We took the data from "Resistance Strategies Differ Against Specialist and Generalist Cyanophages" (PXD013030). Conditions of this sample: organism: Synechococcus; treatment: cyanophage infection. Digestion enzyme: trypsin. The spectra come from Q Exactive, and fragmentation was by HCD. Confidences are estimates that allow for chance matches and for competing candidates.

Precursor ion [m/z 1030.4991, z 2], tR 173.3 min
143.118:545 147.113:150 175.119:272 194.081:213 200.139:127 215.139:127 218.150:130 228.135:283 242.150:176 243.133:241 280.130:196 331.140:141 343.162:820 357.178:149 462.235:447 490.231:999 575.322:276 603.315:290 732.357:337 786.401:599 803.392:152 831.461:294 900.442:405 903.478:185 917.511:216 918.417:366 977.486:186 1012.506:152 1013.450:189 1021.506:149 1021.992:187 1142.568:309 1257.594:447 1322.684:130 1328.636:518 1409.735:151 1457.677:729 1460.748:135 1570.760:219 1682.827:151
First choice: [Carbamidomethyl]-LGDFIEADIENPEQDVAK
Conf.: 0.70
Next best: something unlisted (confidence 0.30)
Ion assignments: y1 +K (147.113), y2 +A (218.150), y7 (786.401), y8 +N (900.442), y10 +IE (1142.568), y11 +D (1257.594), y12 +A (1328.636), y13 +E (1457.677), y14 +I (1570.760), b2 +[Carbamidomethyl]-LG (228.135), b3 +D (343.162), b4 +F (490.231), b5 +I (603.315), b6 +E (732.357), b7 +A (803.392), b8 +D (918.417), a1 (143.118), a2 (200.139), a4 (462.235), a5 (575.322), precursor-NH3 2+ (1021.992), int IE-CO (215.139), int IE (243.133), int IEN (357.178)